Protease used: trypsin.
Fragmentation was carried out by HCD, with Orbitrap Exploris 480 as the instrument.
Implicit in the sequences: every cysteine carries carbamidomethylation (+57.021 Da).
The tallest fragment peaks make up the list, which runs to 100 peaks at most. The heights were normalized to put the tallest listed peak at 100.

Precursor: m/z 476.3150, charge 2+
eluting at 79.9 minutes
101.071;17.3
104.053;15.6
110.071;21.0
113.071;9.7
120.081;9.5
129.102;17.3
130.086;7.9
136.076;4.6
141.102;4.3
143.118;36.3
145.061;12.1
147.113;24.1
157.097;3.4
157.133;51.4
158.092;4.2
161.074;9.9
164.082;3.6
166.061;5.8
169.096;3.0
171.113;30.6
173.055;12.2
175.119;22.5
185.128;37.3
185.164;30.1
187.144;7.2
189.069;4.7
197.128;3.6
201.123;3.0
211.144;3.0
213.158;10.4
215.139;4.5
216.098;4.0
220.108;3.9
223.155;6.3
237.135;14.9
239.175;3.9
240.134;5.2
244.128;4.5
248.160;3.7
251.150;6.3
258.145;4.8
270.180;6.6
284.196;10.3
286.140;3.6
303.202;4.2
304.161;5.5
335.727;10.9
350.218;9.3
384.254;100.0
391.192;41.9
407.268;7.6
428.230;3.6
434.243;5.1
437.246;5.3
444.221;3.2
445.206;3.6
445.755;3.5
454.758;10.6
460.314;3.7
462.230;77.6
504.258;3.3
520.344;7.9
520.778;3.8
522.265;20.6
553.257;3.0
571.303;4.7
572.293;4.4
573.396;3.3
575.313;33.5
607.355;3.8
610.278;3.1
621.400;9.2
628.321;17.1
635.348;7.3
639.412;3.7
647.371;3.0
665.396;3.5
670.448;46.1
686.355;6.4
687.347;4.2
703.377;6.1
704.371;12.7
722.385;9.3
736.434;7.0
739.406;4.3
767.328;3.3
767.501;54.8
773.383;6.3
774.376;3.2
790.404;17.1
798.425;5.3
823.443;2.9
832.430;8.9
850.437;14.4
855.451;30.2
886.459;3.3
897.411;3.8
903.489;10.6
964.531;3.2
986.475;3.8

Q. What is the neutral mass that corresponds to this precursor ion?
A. Evaluating 2 × (m/z − 1.00728) gives 950.615 Da.

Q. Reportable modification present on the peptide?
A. Modifications to report: none.

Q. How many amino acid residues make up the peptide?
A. Residues: 9.

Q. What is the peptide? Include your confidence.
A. LAPPLVITK, probability 0.99

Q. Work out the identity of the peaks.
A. 384.254 y(7)++; 767.501 y(7)+; 157.133 a(2)+; 670.448 y(6)+; 185.128 b(2)+; 147.113 y(1)+; 129.102 y(1)-H2O+; 335.727 y(6)++; 621.400 internal-PPLVIT; 130.086 y(1)-NH3+; 407.268 internal-PPLV; 248.160 y(2)+; 460.314 y(4)+; 573.396 y(5)+
Probably mixed in: DGLVHISQLASER (3+), giving 173.055 b(2)+; 175.119 y(1)+; 286.140 b(3)+; 304.161 y(2)+; 391.192 y(3)+; 462.230 y(4)+; 522.265 b(5)+; 575.313 y(5)+; 635.348 b(6)+; 703.377 y(6)+; 722.385 b(7)+; 790.404 y(7)+; 850.437 b(8)+; 903.489 y(8)+